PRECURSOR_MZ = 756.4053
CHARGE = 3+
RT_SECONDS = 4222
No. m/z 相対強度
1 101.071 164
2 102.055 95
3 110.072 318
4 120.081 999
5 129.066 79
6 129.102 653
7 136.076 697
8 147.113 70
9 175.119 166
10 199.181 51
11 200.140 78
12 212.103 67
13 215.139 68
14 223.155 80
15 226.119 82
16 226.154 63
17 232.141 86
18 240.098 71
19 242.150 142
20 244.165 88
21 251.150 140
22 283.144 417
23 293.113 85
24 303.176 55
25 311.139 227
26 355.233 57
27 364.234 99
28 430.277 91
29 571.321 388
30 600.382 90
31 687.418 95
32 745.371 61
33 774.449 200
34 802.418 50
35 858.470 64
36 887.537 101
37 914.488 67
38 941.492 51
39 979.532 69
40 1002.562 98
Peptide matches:
1. YFLQLLDEDKDLSSGIAAIR: 99%
PTMs: none | Calculated monoisotopic mass: 2266.1845 Da | Precursor error: +4.2 ppm | Intensity explained: 57% | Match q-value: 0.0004 | Source protein: Translation initiation factor eIF2B subunit alpha (eIF2Balpha, Q9VAD4) | Position in protein: 16-35 | Taxon: Drosophila melanogaster | Measured neutral mass: 2266.194 Da
Annotated peaks: {"immonium F": 120.08, "immonium Y": 136.08, "a2": 283.14, "b2": 311.14, "y8": 774.45, "y1": 175.12, "immonium Q": 101.07, "int(LQ)": 242.15, "y9": 887.54, "y10": 1002.56, "y7": 687.42, "immonium E": 102.06, "y4": 430.28, "y6": 600.38, "y16(2+)": 858.47, "y14(2+)": 745.37, "int(LQL)": 355.23}

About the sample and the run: Taxon: Drosophila melanogaster. Ovaries from about 100 w1118 flies lysed in RIPA buffer, Nxf3 immunoprecipitated with an antibody on protein A/G magnetic beads, trypsin-digested on beads, analysed on a Q Exactive HF and searched with SequestHT in Proteome Discoverer 2.2. The sample: strain: w1118; material: ovary; genotype: wild type (control); time: 3-5 days old; treatment: Nxf3 immunoprecipitation; extract: anti-Nxf3 immunoprecipitate, on-bead trypsin digest. The digesting enzyme was trypsin. Acquired on Q Exactive HF with HCD.